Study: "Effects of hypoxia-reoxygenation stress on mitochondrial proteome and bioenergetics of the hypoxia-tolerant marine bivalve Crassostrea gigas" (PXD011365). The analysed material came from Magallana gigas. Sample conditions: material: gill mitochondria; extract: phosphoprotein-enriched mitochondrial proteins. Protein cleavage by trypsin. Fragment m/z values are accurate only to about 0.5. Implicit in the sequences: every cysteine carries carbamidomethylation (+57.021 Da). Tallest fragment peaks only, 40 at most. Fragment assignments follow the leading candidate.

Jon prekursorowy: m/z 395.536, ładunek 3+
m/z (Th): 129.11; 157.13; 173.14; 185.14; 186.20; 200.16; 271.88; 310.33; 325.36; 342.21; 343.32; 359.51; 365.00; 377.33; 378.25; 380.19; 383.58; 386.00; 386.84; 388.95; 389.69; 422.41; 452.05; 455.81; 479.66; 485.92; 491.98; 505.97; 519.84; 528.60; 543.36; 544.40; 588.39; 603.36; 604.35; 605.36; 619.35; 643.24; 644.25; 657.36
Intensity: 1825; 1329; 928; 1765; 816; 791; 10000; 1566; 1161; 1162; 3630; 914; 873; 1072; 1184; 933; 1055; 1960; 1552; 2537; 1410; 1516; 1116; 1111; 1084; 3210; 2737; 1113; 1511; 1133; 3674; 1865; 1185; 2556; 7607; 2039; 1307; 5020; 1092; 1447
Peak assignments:
343.32 → y3
271.88 → y5^2+
657.36 → y6
479.66 → y8^2+
342.21 → b3
643.24 → b5
519.84 → b9^2+
129.11 → y1-18
389.69 → prec-18^3+
644.25 → b5 M+1
Leading candidate: PEDWDAKPVK (99%)
Mods: none
Explained intensity: 35%
Bonds covered: 6 of 9
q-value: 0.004
Measured neutral mass: 1183.586 Da
Termini: one end was not made by the enzyme